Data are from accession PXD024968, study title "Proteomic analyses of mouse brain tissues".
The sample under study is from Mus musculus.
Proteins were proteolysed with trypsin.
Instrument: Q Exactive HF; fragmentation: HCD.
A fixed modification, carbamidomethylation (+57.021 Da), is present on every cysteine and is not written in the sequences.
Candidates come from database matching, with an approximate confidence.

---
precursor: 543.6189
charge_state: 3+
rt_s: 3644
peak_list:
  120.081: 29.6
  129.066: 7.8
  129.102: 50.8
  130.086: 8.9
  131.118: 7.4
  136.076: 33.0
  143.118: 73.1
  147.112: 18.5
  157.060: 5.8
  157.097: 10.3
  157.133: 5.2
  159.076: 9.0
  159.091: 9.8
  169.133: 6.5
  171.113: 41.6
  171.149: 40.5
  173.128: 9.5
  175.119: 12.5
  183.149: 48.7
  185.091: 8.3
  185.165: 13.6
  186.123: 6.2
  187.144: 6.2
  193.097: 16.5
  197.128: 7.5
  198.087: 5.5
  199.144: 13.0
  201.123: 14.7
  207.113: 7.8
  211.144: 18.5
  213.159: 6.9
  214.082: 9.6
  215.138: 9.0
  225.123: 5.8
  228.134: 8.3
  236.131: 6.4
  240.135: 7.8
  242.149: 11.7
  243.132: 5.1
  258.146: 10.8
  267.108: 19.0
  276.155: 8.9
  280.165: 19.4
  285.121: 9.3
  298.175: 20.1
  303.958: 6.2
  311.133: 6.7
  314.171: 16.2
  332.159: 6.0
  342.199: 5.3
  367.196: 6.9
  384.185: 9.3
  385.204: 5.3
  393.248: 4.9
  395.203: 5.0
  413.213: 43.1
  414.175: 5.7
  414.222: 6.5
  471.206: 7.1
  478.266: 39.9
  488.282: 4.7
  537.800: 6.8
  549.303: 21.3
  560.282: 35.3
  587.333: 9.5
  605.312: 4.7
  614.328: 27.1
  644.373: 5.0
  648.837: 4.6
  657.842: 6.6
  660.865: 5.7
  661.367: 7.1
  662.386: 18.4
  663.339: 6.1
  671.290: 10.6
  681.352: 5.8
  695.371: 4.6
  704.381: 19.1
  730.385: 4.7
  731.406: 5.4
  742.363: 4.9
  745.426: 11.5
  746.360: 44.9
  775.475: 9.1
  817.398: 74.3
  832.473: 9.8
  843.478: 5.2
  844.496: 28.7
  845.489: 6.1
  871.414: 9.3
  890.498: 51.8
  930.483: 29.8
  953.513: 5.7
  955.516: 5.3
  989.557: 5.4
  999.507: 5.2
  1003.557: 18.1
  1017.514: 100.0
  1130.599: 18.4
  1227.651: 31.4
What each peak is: 120.081 (Imm-F) | 129.066 (int(AG)) | 129.102 (y1-H2O+) | 130.086 (y1-NH3+) | 143.118 (a2+) | 147.112 (y1+) | 157.097 (int(SP-CO)) | 159.091 (Imm-W) | 171.113 (b2+) | 173.128 (int(IS-CO)) | 183.149 (int(PI-CO)) | 185.091 (int(SP)) | 201.123 (int(IS)) | 207.113 (y3++) | 211.144 (int(PI)) | 228.134 (b3+) | 258.146 (y2-H2O+) | 267.108 (int(HE)) | 276.155 (y2+) | 280.165 (int(SPI-H2O)) | 298.175 (int(SPI)) | 384.185 (b5-H2O+) | 395.203 (y3-H2O+) | 413.213 (y3+) | 414.175 (int(FHE)) | 560.282 (y4+) | 614.328 (y10++) | 648.837 (y11-H2O++) | 657.842 (y11++) | 681.352 (b8-H2O+) | 746.360 (y5+) | 817.398 (y6+) | 930.483 (y7+) | 999.507 (y8-H2O+) | 1017.514 (y8+) | 1130.599 (y9+) | 1227.651 (y10+)
Call: VAGSSPISIAWFHEK - 0.99
PTMs: none; Formula: C76H113N19O21; Mass error: -0.6 ppm; Matched intensity: 57%; Backbone bonds with an ion: 13 of 14; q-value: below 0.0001; From protein: Titin (Ttn, A2ASS6); Species: Mus musculus